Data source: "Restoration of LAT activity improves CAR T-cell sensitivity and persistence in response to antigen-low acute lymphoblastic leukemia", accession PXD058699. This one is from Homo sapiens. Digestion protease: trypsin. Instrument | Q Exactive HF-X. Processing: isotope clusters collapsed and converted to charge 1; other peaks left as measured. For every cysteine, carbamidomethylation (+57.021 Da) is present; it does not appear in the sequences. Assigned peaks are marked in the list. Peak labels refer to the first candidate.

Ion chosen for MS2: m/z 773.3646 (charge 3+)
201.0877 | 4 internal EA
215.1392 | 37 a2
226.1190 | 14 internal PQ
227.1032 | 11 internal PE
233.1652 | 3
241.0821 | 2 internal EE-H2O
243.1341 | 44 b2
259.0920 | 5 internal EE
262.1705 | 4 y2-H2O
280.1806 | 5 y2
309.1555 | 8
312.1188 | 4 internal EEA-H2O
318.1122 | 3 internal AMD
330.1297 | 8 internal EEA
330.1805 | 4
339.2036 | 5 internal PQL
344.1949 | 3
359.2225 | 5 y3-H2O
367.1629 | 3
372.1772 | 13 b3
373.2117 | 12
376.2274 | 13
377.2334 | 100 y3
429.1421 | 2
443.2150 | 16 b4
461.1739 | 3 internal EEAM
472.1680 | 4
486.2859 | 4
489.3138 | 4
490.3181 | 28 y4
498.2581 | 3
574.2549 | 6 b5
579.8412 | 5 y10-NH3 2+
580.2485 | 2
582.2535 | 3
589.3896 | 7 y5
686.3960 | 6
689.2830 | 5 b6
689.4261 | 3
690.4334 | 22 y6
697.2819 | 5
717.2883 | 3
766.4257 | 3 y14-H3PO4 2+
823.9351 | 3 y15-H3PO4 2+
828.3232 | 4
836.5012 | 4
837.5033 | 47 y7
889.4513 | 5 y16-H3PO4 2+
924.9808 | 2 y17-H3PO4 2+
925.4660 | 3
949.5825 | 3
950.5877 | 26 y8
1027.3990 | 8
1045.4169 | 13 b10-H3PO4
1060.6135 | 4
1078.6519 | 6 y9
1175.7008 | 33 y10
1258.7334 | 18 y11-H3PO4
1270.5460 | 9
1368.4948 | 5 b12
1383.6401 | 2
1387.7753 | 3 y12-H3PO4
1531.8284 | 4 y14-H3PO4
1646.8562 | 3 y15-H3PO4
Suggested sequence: IEEAMDGSET(ph)PQLFTVLPEK(+4)
Posterior probability: 80%
Next best: IEEAMDGS(ph)ETPQLFTVLPEK(+4), probability 15%
Measured neutral mass: 2317.072 Da